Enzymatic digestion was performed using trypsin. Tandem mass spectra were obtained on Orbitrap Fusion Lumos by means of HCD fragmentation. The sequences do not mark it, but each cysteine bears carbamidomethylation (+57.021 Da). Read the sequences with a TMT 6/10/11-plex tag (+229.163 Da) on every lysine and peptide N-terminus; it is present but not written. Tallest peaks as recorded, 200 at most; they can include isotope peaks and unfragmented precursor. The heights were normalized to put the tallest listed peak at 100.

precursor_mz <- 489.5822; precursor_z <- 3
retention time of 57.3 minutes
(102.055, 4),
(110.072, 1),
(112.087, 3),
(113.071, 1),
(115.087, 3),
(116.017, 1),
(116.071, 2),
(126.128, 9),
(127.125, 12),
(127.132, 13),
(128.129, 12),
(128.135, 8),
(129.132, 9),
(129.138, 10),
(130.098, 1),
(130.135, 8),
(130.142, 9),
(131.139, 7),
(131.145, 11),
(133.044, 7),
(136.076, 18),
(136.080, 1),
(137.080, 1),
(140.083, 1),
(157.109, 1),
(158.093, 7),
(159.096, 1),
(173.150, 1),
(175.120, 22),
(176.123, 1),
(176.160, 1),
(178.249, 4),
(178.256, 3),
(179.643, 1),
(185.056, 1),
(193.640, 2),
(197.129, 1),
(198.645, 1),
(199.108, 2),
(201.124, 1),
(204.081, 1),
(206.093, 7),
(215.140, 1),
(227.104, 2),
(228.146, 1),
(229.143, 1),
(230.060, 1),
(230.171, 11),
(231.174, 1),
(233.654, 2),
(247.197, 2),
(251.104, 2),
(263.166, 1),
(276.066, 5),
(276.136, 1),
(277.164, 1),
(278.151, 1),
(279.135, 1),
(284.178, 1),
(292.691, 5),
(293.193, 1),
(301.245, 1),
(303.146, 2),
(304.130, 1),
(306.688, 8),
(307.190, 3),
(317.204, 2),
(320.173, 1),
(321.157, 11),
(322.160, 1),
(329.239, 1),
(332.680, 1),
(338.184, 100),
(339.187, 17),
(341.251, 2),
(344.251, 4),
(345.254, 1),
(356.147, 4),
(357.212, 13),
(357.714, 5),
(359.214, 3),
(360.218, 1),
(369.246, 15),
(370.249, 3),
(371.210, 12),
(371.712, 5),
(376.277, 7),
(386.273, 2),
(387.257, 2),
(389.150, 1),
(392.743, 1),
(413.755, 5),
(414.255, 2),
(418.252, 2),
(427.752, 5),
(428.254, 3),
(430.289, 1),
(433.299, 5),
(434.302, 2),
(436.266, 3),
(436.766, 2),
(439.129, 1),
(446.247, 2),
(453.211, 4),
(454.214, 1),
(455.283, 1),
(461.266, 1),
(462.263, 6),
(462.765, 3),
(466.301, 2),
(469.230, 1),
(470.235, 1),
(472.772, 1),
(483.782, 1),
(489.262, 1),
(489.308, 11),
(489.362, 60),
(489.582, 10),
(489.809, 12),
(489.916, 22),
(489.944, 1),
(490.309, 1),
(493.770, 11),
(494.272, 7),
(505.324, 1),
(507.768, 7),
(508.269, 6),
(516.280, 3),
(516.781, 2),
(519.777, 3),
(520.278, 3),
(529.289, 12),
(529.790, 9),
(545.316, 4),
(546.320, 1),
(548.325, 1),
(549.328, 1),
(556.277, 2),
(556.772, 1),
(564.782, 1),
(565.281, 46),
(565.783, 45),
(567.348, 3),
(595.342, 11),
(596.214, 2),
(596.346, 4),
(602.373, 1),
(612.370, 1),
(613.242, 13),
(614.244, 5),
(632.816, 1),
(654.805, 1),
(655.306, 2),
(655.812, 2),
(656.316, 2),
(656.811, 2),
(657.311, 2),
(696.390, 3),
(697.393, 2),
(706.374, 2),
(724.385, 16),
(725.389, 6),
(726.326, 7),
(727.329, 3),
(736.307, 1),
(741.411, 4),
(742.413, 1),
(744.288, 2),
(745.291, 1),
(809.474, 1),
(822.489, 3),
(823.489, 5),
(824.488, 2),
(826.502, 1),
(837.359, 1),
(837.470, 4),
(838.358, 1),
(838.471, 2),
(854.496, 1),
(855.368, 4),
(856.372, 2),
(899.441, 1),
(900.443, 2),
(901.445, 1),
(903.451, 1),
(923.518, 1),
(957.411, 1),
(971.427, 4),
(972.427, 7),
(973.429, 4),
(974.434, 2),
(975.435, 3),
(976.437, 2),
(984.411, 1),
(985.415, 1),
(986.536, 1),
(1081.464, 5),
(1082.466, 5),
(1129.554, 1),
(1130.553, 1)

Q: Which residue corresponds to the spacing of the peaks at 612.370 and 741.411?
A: Gap 129.041: glutamate (E), residue mass 129.043.

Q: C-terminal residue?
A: It is arginine (R).

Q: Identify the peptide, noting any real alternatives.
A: RPEELCDYR - confident

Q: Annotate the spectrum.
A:
y1: 175.120
y2: 338.184
y3: 453.211
y4: 613.242
y5: 726.326
y6: 855.368
y7: 984.411
y8: 1081.464
b1: 386.273
b1++: 193.640
b3: 612.370
b3++: 306.688
b4: 741.411
b4++: 371.210
b5: 854.496
b5++: 427.752
b6++: 507.768
b7: 1129.554
b7++: 565.281
y1-H2O: 157.109
y1-NH3: 158.093
y2-H2O: 320.173
y2-NH3: 321.157
y4-NH3: 596.214
y6-H2O: 837.359
b2-NH3: 466.301
b2-NH3++: 233.654
b3-NH3: 595.342
b4-NH3: 724.385
b5-NH3: 837.470
b7-H2O++: 556.277
a5: 826.502
parent+++: 489.582
int. PE-CO: 199.108
int. PE: 227.104
int. CD: 276.066
int. PEE: 356.147
int. LCD: 389.150
int. CDY: 439.129
int. PEEL: 469.230
int. PEELCD: 744.288
immonium E: 102.055
immonium R-NH3: 112.087
immonium C(cam): 133.044
immonium Y: 136.076
cleaved tag: 230.171
reporter ion: 126.128
reporter ion: 127.125
reporter ion: 127.132
reporter ion: 128.129
reporter ion: 128.135
reporter ion: 129.132
reporter ion: 129.138
reporter ion: 130.135
reporter ion: 130.142
reporter ion: 131.139
reporter ion: 131.145
immonium Y 13C: 137.080
y1-NH3 13C: 159.096
y1 13C: 176.123
cleaved tag 13C: 231.174
b3++ 13C: 307.190
y2-NH3 13C: 322.160
y2 13C: 339.187
b4++ 13C: 371.712
b5++ 13C: 428.254
y3 13C: 454.214
b6++ 13C: 508.269
b7++ 13C: 565.783
b3-NH3 13C: 596.346
y4 13C: 614.244
b4-NH3 13C: 725.389
y5 13C: 727.329
b4 13C: 742.413
int. PEELCD 13C: 745.291
y6-H2O 13C: 838.358
b5-NH3 13C: 838.471
y6 13C: 856.372
y7 13C: 985.415
y8 13C: 1082.466
b7 13C: 1130.553

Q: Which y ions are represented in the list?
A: y1, y2, y3, y4, y5, y6, y7 and y8.

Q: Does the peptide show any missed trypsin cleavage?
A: Missed sites: 0.